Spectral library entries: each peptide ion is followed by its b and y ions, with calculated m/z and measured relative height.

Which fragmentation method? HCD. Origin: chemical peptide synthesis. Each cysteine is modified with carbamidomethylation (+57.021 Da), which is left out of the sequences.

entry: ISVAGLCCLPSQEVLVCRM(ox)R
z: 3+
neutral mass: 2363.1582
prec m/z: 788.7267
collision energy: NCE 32
    mz:175.119 ab:16 (y1)
    mz:201.123 ab:68 (b2)
    mz:300.192 ab:28 (b3)
    mz:371.229 ab:14 (b4)
    mz:428.250 ab:12 (b5)
    mz:475.257 ab:4 (y7++)
    mz:695.850 ab:86 (y11++)
    mz:752.392 ab:26 (y12++)
    mz:832.407 ab:48 (y13++)
    mz:912.423 ab:100 (y14++)
    mz:968.965 ab:26 (y15++)
    mz:997.476 ab:84 (y16++)
    mz:1032.994 ab:56 (y17++)
    mz:1082.528 ab:20 (y18++)
    mz:1095.531 ab:16 (b19++)
    mz:1126.044 ab:12 (y19++)

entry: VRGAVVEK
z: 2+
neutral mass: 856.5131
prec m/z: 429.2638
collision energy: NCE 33
    mz:147.113 ab:61 (y1)
    mz:242.156 ab:2 (b5++)
    mz:256.177 ab:6 (b2)
    mz:276.155 ab:19 (y2)
    mz:291.690 ab:1 (b6++)
    mz:375.224 ab:6 (y3)
    mz:384.235 ab:15 (b4)
    mz:474.292 ab:1 (y4)
    mz:483.304 ab:100 (b5)
    mz:582.372 ab:93 (b6)
    mz:602.351 ab:6 (y6)
    mz:711.415 ab:66 (b7)

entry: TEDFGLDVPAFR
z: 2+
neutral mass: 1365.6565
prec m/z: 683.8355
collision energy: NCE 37
    mz:175.119 ab:23 (y1)
    mz:231.098 ab:43 (b2)
    mz:322.187 ab:4 (y2)
    mz:346.124 ab:47 (b3)
    mz:393.224 ab:3 (y3)
    mz:490.277 ab:64 (y4)
    mz:550.214 ab:2 (b5)
    mz:589.346 ab:100 (y5)
    mz:704.373 ab:39 (y6)
    mz:817.457 ab:13 (y7)
    mz:874.478 ab:49 (y8)
    mz:1021.547 ab:23 (y9)
    mz:1136.573 ab:25 (y10)

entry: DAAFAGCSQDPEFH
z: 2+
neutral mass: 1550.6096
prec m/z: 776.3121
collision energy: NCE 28
    mz:156.077 ab:31 (y1)
    mz:187.071 ab:49 (b2)
    mz:258.108 ab:100 (b3)
    mz:303.145 ab:24 (y2)
    mz:405.177 ab:31 (b4)
    mz:432.188 ab:3 (y3)
    mz:476.214 ab:16 (b5)
    mz:510.198 ab:3 (y8++)
    mz:529.241 ab:80 (y4)
    mz:533.235 ab:5 (b6)
    mz:538.709 ab:2 (y9++)
    mz:574.227 ab:8 (y10++)
    mz:644.267 ab:16 (y5)
    mz:647.761 ab:14 (y11++)
    mz:683.280 ab:6 (y12++)
    mz:693.266 ab:4 (b7)
    mz:772.326 ab:6 (y6)
    mz:780.298 ab:1 (b8)
    mz:859.358 ab:28 (y7)
    mz:908.357 ab:2 (b9)
    mz:1019.389 ab:17 (y8)
    mz:1023.384 ab:2 (b10)
    mz:1076.410 ab:88 (y9)
    mz:1147.447 ab:63 (y10)
    mz:1294.516 ab:16 (y11)
    mz:1365.553 ab:3 (y12)

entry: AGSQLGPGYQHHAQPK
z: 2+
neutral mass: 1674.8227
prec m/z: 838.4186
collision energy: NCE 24
    mz:244.166 ab:86 (y2)
    mz:344.156 ab:16 (b4)
    mz:443.261 ab:22 (y4)
    mz:457.241 ab:28 (b5)
    mz:514.262 ab:21 (b6)
    mz:580.320 ab:15 (y5)
    mz:581.791 ab:27 (y10++)
    mz:610.302 ab:50 (y11++)
    mz:666.844 ab:45 (y12++)
    mz:716.839 ab:83 (b14++)
    mz:774.389 ab:33 (y14++)
    mz:831.400 ab:11 (b9)
    mz:845.438 ab:19 (y7)
    mz:1162.575 ab:75 (y10)
    mz:1219.597 ab:100 (y11)
    mz:1233.576 ab:14 (b12)
    mz:1304.613 ab:16 (b13)
    mz:1332.681 ab:20 (y12)
    mz:1432.672 ab:52 (b14)

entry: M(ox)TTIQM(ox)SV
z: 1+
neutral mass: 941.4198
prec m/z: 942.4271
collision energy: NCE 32
    mz:205.118 ab:30 (y2)
    mz:249.090 ab:100 (b2)
    mz:350.138 ab:32 (b3)
    mz:352.154 ab:37 (y3)
    mz:463.222 ab:11 (b4)
    mz:480.212 ab:40 (y4)
    mz:591.281 ab:22 (b5)
    mz:593.296 ab:9 (y5)
    mz:694.344 ab:3 (y6)
    mz:738.316 ab:7 (b6)
    mz:825.348 ab:2 (b7)

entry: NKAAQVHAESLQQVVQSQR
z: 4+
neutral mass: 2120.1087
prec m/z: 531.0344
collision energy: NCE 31
    mz:175.119 ab:6 (y1)
    mz:243.145 ab:3 (b2)
    mz:303.178 ab:3 (y2)
    mz:309.172 ab:7 (y5++)
    mz:314.182 ab:6 (b3)
    mz:375.206 ab:2 (b7++)
    mz:385.219 ab:4 (b4)
    mz:390.210 ab:24 (y3)
    mz:426.558 ab:7 (b12+++)
    mz:469.244 ab:3 (b13+++)
    mz:475.246 ab:7 (b9++)
    mz:502.267 ab:3 (b14+++)
    mz:513.278 ab:2 (b5)
    mz:518.268 ab:70 (y4)
    mz:518.762 ab:35 (b10++)
    mz:575.304 ab:45 (b11++)
    mz:612.346 ab:4 (b6)
    mz:617.337 ab:100 (y5)
    mz:639.333 ab:64 (b12++)
    mz:703.363 ab:45 (b13++)
    mz:716.405 ab:24 (y6)
    mz:749.405 ab:3 (b7)
    mz:752.897 ab:8 (b14++)
    mz:820.442 ab:2 (b8)
    mz:844.464 ab:11 (y7)
    mz:949.485 ab:3 (b9)
    mz:1036.517 ab:4 (b10)
    mz:1149.601 ab:5 (b11)

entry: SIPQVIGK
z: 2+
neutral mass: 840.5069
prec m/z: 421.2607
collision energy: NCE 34
    mz:147.113 ab:12 (y1)
    mz:201.123 ab:18 (b2)
    mz:204.134 ab:32 (y2)
    mz:317.218 ab:37 (y3)
    mz:321.203 ab:91 (y6++)
    mz:416.287 ab:44 (y4)
    mz:544.345 ab:26 (y5)
    mz:641.398 ab:100 (y6)

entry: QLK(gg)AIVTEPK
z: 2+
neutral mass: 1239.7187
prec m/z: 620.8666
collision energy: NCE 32
    mz:147.113 ab:7 (y1)
    mz:242.150 ab:5 (b2)
    mz:244.166 ab:100 (y2)
    mz:373.208 ab:6 (y3)
    mz:474.256 ab:24 (y4)
    mz:484.288 ab:9 (b3)
    mz:500.295 ab:13 (y8++)
    mz:555.325 ab:40 (b4)
    mz:556.837 ab:4 (y9++)
    mz:573.324 ab:39 (y5)
    mz:668.409 ab:2 (b5)
    mz:686.408 ab:29 (y6)
    mz:757.445 ab:56 (y7)
    mz:997.568 ab:1 (b8)
    mz:999.583 ab:18 (y8)
    mz:1112.667 ab:2 (y9)

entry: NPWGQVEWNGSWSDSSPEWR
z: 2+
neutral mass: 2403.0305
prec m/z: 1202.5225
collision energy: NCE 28
    mz:175.119 ab:24 (y1)
    mz:212.103 ab:6 (b2)
    mz:361.198 ab:35 (y2)
    mz:398.182 ab:60 (b3)
    mz:455.204 ab:27 (b4)
    mz:583.262 ab:50 (b5)
    mz:587.294 ab:100 (y4)
    mz:674.326 ab:36 (y5)
    mz:682.331 ab:71 (b6)
    mz:761.358 ab:66 (y6)
    mz:811.373 ab:44 (b7)
    mz:876.385 ab:24 (y7)
    mz:963.417 ab:57 (y8)
    mz:997.453 ab:22 (b8)
    mz:1096.975 ab:50 (y18++)
    mz:1111.496 ab:16 (b9)
    mz:1145.501 ab:88 (y19++)
    mz:1149.496 ab:33 (y9)
    mz:1236.528 ab:23 (y10)
    mz:1293.549 ab:60 (y11)
    mz:1407.592 ab:51 (y12)
    mz:1593.672 ab:45 (y13)
    mz:1722.714 ab:20 (y14)

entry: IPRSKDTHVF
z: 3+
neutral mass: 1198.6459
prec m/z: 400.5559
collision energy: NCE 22
    mz:166.086 ab:7 (y1)
    mz:265.155 ab:4 (y2)
    mz:349.203 ab:1 (b6++)
    mz:468.257 ab:24 (b8++)
    mz:495.262 ab:2 (y8++)
    mz:503.261 ab:2 (y4)
    mz:517.791 ab:19 (b9++)
    mz:543.788 ab:100 (y9++)
    mz:618.288 ab:1 (y5)

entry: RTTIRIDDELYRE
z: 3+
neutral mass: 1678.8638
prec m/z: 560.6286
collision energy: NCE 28
    mz:148.060 ab:27 (y1)
    mz:304.162 ab:4 (y2)
    mz:314.698 ab:10 (b5++)
    mz:359.204 ab:6 (b3)
    mz:428.754 ab:100 (b7++)
    mz:467.225 ab:11 (y3)
    mz:472.288 ab:7 (b4)
    mz:486.267 ab:83 (b8++)
    mz:550.788 ab:26 (b9++)
    mz:580.309 ab:15 (y4)
    mz:607.330 ab:25 (b10++)
    mz:661.341 ab:5 (y10++)
    mz:688.862 ab:15 (b11++)
    mz:709.352 ab:38 (y5)
    mz:711.865 ab:6 (y11++)
    mz:762.389 ab:14 (y12++)
    mz:766.913 ab:8 (b12++)
    mz:824.378 ab:39 (y6)
    mz:939.405 ab:6 (y7)
    mz:1052.490 ab:4 (y8)

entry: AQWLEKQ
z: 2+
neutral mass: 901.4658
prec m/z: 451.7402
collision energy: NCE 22
    mz:147.076 ab:7 (y1)
    mz:200.103 ab:49 (b2)
    mz:275.171 ab:8 (y2)
    mz:352.192 ab:7 (y5++)
    mz:386.182 ab:10 (b3)
    mz:404.214 ab:12 (y3)
    mz:416.222 ab:5 (y6++)
    mz:499.266 ab:8 (b4)
    mz:517.298 ab:19 (y4)
    mz:628.309 ab:5 (b5)
    mz:703.377 ab:100 (y5)